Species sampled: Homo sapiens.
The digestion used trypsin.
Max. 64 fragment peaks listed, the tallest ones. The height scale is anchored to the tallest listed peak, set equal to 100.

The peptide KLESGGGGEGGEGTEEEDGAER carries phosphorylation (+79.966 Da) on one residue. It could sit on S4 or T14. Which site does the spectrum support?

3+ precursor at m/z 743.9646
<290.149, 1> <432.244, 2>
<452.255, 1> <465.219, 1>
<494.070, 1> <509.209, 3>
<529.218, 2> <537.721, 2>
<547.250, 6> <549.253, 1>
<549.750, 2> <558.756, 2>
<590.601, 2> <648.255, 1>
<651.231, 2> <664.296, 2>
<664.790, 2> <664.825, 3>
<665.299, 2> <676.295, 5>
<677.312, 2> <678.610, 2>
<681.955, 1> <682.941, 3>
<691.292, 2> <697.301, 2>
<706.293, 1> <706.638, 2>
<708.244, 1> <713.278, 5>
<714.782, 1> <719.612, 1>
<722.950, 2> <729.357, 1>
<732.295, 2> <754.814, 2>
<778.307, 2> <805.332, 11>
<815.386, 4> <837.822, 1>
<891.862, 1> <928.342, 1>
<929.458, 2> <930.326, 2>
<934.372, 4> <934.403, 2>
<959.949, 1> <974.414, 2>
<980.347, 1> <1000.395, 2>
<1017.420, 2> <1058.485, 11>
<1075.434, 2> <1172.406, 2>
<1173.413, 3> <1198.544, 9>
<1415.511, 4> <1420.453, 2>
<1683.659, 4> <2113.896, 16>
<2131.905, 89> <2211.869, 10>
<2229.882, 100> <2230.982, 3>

The site that agrees with b9 at 815.386, b12 at 1058.485 and y13 at 1415.511 is T14 and not S4. T14 bears the modification, and the peptide is KLESGGGGEGGEGT(+79.97)EEEDGAER.

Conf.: 99%
Identified fragments: 465.219 -> b11^2+, 509.209 -> y9-H3PO4^2+, 537.721 -> y10-H3PO4^2+, 547.250 -> y5, 549.253 -> b13-H2O^2+, 549.750 -> b13-H2O^2+ isotope, 651.231 -> y11^2+, 664.296 -> b15-H3PO4^2+, 676.295 -> y6, 708.244 -> y13^2+, 713.278 -> b15^2+, 805.332 -> y7, 815.386 -> b9, 837.822 -> y18-H3PO4^2+, 928.342 -> b19^2+, 930.326 -> y19^2+, 934.372 -> y8, 1017.420 -> y9-H3PO4, 1058.485 -> b12, 1172.406 -> y10, 1173.413 -> y10 isotope, 1198.544 -> b14-H3PO4, 1415.511 -> y13, 1683.659 -> b17, 2229.882 -> parent